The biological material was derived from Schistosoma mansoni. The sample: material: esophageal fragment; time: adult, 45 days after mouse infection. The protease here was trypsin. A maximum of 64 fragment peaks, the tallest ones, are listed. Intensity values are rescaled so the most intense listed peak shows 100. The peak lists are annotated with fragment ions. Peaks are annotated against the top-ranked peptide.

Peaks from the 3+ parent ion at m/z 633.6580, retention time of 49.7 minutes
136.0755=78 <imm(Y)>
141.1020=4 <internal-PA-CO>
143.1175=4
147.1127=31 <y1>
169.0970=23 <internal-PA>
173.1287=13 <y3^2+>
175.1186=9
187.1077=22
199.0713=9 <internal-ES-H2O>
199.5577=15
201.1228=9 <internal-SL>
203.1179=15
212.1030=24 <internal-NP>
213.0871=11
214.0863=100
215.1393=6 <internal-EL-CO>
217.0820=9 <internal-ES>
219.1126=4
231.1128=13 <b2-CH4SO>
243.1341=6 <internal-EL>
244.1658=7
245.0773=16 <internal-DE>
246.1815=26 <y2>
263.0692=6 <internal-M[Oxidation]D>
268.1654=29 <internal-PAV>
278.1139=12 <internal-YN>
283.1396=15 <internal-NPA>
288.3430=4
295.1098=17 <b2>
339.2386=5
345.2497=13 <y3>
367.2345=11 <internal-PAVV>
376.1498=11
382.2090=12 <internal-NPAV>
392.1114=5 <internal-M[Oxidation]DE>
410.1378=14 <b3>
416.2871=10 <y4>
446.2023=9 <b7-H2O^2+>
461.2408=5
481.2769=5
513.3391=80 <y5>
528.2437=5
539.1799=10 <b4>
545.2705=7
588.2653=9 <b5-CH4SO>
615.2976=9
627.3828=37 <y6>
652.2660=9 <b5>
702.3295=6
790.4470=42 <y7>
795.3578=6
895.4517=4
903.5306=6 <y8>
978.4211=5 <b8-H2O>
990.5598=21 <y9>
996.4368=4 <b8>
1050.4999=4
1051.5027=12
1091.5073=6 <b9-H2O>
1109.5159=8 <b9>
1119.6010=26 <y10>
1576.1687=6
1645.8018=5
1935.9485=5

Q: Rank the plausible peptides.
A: FM[Oxidation]DELKESLYNPAVVK
Probability correct: 99%
Alternatives: n/a